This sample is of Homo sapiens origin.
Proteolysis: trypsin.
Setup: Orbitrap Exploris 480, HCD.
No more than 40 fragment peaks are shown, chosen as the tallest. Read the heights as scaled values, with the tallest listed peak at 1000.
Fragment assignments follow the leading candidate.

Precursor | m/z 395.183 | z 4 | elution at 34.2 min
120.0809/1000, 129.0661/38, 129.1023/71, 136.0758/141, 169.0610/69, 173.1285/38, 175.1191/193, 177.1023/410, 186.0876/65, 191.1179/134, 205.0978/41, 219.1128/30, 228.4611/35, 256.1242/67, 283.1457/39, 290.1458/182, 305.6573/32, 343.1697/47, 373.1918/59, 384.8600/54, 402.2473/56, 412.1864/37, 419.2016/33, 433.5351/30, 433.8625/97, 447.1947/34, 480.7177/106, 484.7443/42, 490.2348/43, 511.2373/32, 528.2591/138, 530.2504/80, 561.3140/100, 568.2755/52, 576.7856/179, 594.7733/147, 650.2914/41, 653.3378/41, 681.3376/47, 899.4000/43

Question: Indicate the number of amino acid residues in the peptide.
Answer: 13 residues in total.

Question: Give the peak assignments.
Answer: y1 +R at 175.1191 | y2 +D at 290.1458 | y6(2+) at 412.1864 | y7(2+) +H at 480.7177 | y8(2+) +V at 530.2504 | y9(2+) +E at 594.7733 | b2 +GF at 205.0978 | y10-17(2+) at 650.2914 | a2 at 177.1023 | GQ internal at 186.0876 | RDF internal at 419.2016 | immonium F at 120.0809

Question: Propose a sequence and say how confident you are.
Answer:
- GFGQEVHRDFDDR	almost certain, 99%

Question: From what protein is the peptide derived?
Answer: SR-related and CTD-associated factor 8 (SCAF8, Q9UPN6), residues 1140 to 1152.

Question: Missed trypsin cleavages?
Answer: Missed cleavage count: 1; located after R8.

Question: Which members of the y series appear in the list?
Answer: y1, y2, y6, y7, y8 and y9.

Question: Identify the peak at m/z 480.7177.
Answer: You are looking at y7(2+) at m/z 480.7177, which corresponds to the last 7 residues (HRDFDDR), charge 2+.